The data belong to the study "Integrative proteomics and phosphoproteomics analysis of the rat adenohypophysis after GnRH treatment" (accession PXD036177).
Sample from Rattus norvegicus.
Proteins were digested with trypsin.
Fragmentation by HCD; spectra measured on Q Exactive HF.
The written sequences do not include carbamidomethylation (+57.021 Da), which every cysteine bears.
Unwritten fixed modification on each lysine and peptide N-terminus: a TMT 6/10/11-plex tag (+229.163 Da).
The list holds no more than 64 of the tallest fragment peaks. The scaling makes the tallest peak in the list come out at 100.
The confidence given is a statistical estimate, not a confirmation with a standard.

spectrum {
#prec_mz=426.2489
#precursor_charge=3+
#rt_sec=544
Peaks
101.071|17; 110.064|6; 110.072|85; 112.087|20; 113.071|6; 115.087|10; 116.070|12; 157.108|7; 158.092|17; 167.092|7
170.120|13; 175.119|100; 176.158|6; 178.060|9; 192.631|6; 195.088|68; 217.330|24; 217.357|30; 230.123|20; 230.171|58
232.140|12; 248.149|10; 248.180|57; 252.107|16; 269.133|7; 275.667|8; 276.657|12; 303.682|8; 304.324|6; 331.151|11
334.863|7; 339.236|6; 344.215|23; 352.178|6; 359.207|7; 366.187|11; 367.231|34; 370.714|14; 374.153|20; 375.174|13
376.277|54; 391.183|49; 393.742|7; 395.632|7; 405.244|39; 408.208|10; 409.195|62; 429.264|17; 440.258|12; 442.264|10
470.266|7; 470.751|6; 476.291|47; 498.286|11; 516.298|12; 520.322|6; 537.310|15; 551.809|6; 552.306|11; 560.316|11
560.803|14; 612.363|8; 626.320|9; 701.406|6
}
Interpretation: ERPQPPPAR
Estimated confidence: toss-up
Observed mass: 1275.725 Da
Peak identities: 175.119 y1, 440.258 y4, 537.310 y5, 359.207 b1, 612.363 b3, 370.714 b4^2, 516.298 b7^2, 551.809 b8^2, 157.108 y1-H2O, 158.092 y1-NH3, 498.286 b2-NH3, 101.071 Imm-Q, 112.087 Imm-R-NH3, 230.171 whole tag